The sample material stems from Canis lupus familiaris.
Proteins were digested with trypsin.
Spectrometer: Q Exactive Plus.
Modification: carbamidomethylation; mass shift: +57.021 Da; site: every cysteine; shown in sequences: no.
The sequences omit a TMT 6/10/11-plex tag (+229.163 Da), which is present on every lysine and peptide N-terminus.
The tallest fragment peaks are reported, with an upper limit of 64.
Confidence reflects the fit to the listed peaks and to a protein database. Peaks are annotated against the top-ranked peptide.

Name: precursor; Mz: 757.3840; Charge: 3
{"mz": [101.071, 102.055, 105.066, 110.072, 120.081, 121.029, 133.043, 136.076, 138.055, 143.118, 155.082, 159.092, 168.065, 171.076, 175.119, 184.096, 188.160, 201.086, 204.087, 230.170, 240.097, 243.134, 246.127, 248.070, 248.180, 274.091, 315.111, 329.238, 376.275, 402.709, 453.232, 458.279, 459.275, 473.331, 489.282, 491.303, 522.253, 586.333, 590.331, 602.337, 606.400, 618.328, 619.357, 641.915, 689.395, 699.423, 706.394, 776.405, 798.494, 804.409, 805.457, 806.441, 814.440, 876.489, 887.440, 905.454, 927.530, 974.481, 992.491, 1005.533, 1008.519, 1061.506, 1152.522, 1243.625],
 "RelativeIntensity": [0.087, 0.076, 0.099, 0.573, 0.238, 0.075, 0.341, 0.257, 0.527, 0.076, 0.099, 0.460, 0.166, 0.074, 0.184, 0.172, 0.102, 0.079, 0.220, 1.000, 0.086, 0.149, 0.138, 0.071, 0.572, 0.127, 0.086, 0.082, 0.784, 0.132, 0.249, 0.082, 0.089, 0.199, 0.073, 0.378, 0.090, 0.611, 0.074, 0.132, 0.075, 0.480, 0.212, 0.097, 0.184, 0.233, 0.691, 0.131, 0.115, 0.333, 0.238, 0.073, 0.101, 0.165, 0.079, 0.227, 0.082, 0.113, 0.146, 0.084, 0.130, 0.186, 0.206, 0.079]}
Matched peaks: [(376.275, "y1+"), (491.303, "y2+"), (619.357, "y3+"), (706.394, "y4+"), (805.457, "y5+"), (876.489, "y6+"), (1005.533, "y7+"), (489.282, "b3+"), (618.328, "b4+"), (804.409, "b5+"), (905.454, "b6+"), (992.491, "b7+"), (1152.522, "b8+"), (602.337, "y3-NH3+"), (887.440, "b6-H2O+"), (974.481, "b7-H2O+"), (590.331, "a4+"), (101.071, "Q immonium"), (102.055, "E immonium"), (133.043, "C(cam) immonium"), (159.092, "W immonium"), (230.170, "intact tag")]
Top hit: TGTEWTSCIEAVSQDK
Conf.: 99%
Other candidates: none close
Elemental formula: C91[13C]8H158N22[15N]2O34S
Error: -0.0 ppm
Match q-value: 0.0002
Source protein: Complement C2 (C2, A0A8I3NQQ5)
Protein positions: 666-681
Protein's organism: Canis lupus
Order taken from the database: T1-T3